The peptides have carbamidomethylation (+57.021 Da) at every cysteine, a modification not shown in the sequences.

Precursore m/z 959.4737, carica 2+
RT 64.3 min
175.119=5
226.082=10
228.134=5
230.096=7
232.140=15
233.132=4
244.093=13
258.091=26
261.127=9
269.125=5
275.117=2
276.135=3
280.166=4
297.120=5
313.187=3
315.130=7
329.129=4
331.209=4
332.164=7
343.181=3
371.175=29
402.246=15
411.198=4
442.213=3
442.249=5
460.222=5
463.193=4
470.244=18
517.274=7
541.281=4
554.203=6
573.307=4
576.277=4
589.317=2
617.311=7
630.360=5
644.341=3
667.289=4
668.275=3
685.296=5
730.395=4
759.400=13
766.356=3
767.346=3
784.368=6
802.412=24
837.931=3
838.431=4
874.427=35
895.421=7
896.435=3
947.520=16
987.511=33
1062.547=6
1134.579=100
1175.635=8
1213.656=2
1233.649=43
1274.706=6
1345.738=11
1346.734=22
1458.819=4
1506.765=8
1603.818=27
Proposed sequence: ENAPCLVFIDEIDAVGR
Conf.: high, 99%
Molecular formula: C83H132N22O28S
Calculated monoisotopic mass: 1916.9302 Da
Mass error: +1.4 ppm
Intensity explained: 80%
Bonds covered: 15 of 16
Protein's organism: Synechocystis sp.
Assigned peaks:
- y1, 175.119
- b2-H2O, 226.082
- internal AVG, 228.134
- internal PC-CO, 230.096
- y2, 232.140
- b2, 244.093
- internal PC, 258.091
- b3-H2O, 297.120
- b3, 315.130
- internal APC, 329.129
- y3, 331.209
- internal PCL, 371.175
- y4, 402.246
- internal APCL, 442.213
- internal PCLV, 470.244
- y5, 517.274
- b5-H2O, 554.203
- internal PCLVF, 617.311
- y6, 630.360
- b6-H2O, 667.289
- b6-NH3, 668.275
- b6, 685.296
- internal PCLVFI, 730.395
- y7, 759.400
- b7-H2O, 766.356
- b7-NH3, 767.346
- b7, 784.368
- y14(2+), 802.412
- y15(2+), 837.931
- y15(2+) M+1, 838.431
- y8, 874.427
- y9, 987.511
- y10, 1134.579
- y11, 1233.649
- y12, 1346.734
- y13, 1506.765
- y14, 1603.818
Looks chimeric with: M[Oxidation]LAQLAVLDPAAFSEVVK (2+, m/z 959.52): b2 261.127, b3 332.164, b4 460.222, b5 573.307, b6 644.341, y9 947.520, y10 1062.547, y11 1175.635, y12 1274.706, y13 1345.738, y14 1458.819

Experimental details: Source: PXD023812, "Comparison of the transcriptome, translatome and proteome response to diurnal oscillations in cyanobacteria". Sampled organism(s): Synechocystis sp. PCC 6803 substr. GT-I. The sample: strain: PCC 6803 substrain GT-I; material: cells; medium: BG-11; setting: turbidostat photobioreactor, artificial day-night light regime, 7% CO2. The proteins underwent trypsin digestion. How were the spectra acquired? On Q Exactive HF, using HCD.